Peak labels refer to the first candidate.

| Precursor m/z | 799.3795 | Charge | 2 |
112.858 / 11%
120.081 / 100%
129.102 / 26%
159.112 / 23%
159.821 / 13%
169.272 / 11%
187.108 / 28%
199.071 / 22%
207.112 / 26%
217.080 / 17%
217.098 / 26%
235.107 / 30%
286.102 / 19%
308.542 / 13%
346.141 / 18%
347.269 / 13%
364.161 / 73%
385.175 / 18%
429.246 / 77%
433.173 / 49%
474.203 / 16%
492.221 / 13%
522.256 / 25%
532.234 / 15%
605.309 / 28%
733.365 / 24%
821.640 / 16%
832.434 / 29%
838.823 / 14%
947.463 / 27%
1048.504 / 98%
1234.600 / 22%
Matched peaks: 364.161: y3 | 492.221: y4 | 605.309: y5 | 733.365: y6 | 832.434: y7 | 947.463: y8 | 1048.504: y9 | 235.107: b2 | 1234.600: b11 | 129.102: y1-H2O | 217.098: b2-H2O | 346.141: b3-H2O | 433.173: b4-H2O | 532.234: b5-H2O | 207.112: a2 | 159.112: SV-CO internal | 187.108: SV internal | 199.071: SE-H2O internal | 217.080: SE internal | 120.081: imm(F)
ID: FSESVTDVQLQGC[Carbamidomethyl]K - almost certain
Chemical formula: C67H108N18O25S; Monoisotopic mass: 1596.7454 Da; Precursor mass error: -0.6 ppm; Explained intensity: 74%; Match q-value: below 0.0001; From protein: WD repeat-containing protein 54 beta-propeller domain-containing protein (TRIADDRAFT_50926, B3S8T8)

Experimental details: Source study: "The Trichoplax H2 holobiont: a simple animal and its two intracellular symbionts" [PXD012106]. The material is from Trichoplax sp. H2. Sample details: material: whole animals. The proteins underwent trypsin digestion. For these measurements the instrument was Q Exactive and fragmentation was done by HCD.